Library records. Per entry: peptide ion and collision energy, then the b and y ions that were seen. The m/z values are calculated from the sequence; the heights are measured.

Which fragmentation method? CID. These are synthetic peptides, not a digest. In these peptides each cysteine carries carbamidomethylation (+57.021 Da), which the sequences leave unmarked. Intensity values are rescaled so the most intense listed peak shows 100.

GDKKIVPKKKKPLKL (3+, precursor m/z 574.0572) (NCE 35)
710.5105 : 100 <y12 2+>
646.4630 : 62 <y11 2+>
561.8715 : 27 <b10 2+>
730.9874 : 27 <b13 2+>
427.8129 : 24 <y7 2+>
540.3868 : 22 <y9 2+>
726.5236 : 22 <y6>
589.9210 : 16 <y10 2+>
641.3981 : 16 <b6>
433.7766 : 14 <b8 2+>
497.8240 : 14 <b9 2+>
854.6186 : 14 <y7>
470.3337 : 11 <y4>
542.3297 : 11 <b5>
598.4286 : 8 <y5>
625.9190 : 8 <b11 2+>
795.0349 : 8 <b14 2+>
866.5458 : 8 <b8>
260.1969 : 5 <y2>
429.2456 : 5 <b4>
1079.7664 : 5 <y9>

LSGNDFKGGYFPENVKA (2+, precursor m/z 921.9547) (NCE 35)
1186.5527 : 100 <b11>
657.3566 : 89 <y6>
1081.5312 : 79 <y10>
804.4250 : 49 <y7>
813.3834 : 40 <b15 2+>
821.8966 : 38 <y15 2+>
1039.4844 : 35 <b10>
865.4127 : 30 <y16 2+>
1356.6947 : 30 <y12>
1625.7594 : 30 <b15>
1209.6262 : 25 <y11>
762.3781 : 21 <b7>
877.4308 : 20 <b16 2+>
1024.5098 : 17 <y9>
487.2147 : 16 <b5>
763.8492 : 15 <b14 2+>
634.2831 : 14 <b6>
1412.6481 : 13 <b13>
431.2613 : 11 <y4>
678.8510 : 11 <y12 2+>
819.3995 : 11 <b8>
1526.6910 : 10 <b14>
876.4210 : 9 <b9>
736.3644 : 8 <y13 2+>
967.4883 : 7 <y8>
793.3859 : 5 <y14 2+>
372.1878 : 3 <b4>
560.3038 : 3 <y5>
1471.7216 : 3 <y13>
317.2183 : 2 <y3>
605.3168 : 2 <y11 2+>
706.8277 : 2 <b13 2+>
1283.6055 : 2 <b12>
642.3064 : 1 <b12 2+>
1642.7860 : 1 <y15>

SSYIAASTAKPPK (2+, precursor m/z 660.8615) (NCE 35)
870.5043 : 100 <y9>
341.2183 : 88 <y3>
799.4672 : 74 <y8>
728.4301 : 55 <y7>
573.8295 : 30 <y11 2+>
641.3981 : 20 <y6>
338.1347 : 19 <b3>
983.5884 : 18 <y10>
492.2979 : 16 <y10 2+>
469.3133 : 14 <y4>
540.3504 : 14 <y5>
852.4098 : 14 <b9>
451.2187 : 13 <b4>
244.1656 : 12 <y2>
522.2559 : 11 <b5>
593.2930 : 9 <b6>
781.3727 : 7 <b8>
435.7558 : 6 <y9 2+>
617.3455 : 6 <y12 2+>
321.2027 : 5 <y6 2+>
980.5048 : 5 <b10>
1077.5575 : 4 <b11>
680.3250 : 3 <b7>
400.2372 : 2 <y8 2+>
490.7560 : 2 <b10 2+>
1146.6517 : 2 <y11>
364.7187 : 1 <y7 2+>

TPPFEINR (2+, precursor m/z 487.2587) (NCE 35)
775.4097 : 100 <y6>
388.2085 : 81 <y6 2+>
436.7349 : 53 <y7 2+>
199.1077 : 19 <b2>
678.3569 : 8 <y5>
531.2885 : 7 <y4>
402.2459 : 5 <y3>
289.1619 : 2 <y2>
296.1605 : 2 <b3>
443.2289 : 2 <b4>
572.2715 : 2 <b5>

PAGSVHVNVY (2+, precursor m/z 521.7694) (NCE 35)
431.2325 : 100 <b9 2+>
381.6983 : 56 <b8 2+>
648.3464 : 13 <b7>
861.4577 : 13 <b9>
874.4418 : 11 <y8>
762.3893 : 10 <b8>
549.2780 : 9 <b6>
182.0812 : 6 <y1>
631.3198 : 6 <y5>
281.1496 : 5 <y2>
945.4789 : 5 <y9>
169.0972 : 4 <b2>
313.1506 : 4 <b4>
395.1925 : 4 <y3>
324.6768 : 3 <b7 2+>
412.2191 : 3 <b5>
494.2609 : 3 <y4>
275.1426 : 2 <b6 2+>
226.1186 : 1 <b3>
730.3882 : 1 <y6>

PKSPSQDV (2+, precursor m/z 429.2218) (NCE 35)
370.6823 : 100 <b7 2+>
632.2886 : 36 <y6>
226.1550 : 27 <b2>
625.3304 : 22 <b6>
233.1132 : 16 <y2>
313.1870 : 15 <b3>
545.2566 : 10 <y5>
361.1718 : 9 <y3>
249.1396 : 8 <b5 2+>
740.3574 : 8 <b7>
760.3835 : 8 <y7>
497.2718 : 6 <b5>
410.2398 : 3 <b4>
448.2038 : 3 <y4>
380.6954 : 2 <y7 2+>

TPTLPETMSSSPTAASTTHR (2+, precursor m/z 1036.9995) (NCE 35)
830.8834 : 100 <y16 2+>
1660.7595 : 98 <y16>
1028.5120 : 63 <y10>
941.4799 : 55 <y9>
1202.5760 : 47 <y12>
937.9493 : 35 <y18 2+>
887.4254 : 34 <y17 2+>
1115.5439 : 25 <y11>
1333.6165 : 21 <y13>
1434.6642 : 19 <y14>
672.3423 : 14 <y6>
601.3052 : 12 <y5>
413.2256 : 10 <y3>
986.4756 : 8 <y19 2+>
871.4230 : 6 <b8>
743.3795 : 5 <y7>
1132.5190 : 5 <b11>
1563.7068 : 5 <y15>
1898.8800 : 5 <b19>
514.2732 : 4 <y4>
639.3348 : 4 <b6>
958.4550 : 4 <b9>
740.3825 : 3 <b7>
1472.6937 : 3 <b15>
1874.8912 : 3 <y18>
717.8357 : 2 <y14 2+>
844.4272 : 2 <y8>
1401.6566 : 2 <b14>
1559.7257 : 2 <b16>
1773.8436 : 2 <y17>
312.1779 : 1 <y2>
1330.6195 : 1 <b13>

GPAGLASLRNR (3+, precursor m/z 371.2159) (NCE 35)
479.2831 : 100 <y9 2+>
443.7645 : 33 <y8 2+>
358.7117 : 9 <y6 2+>
155.0815 : 8 <b2>
415.2538 : 6 <y7 2+>
226.1186 : 4 <b3>
396.2242 : 2 <b5>
323.1932 : 1 <y5 2+>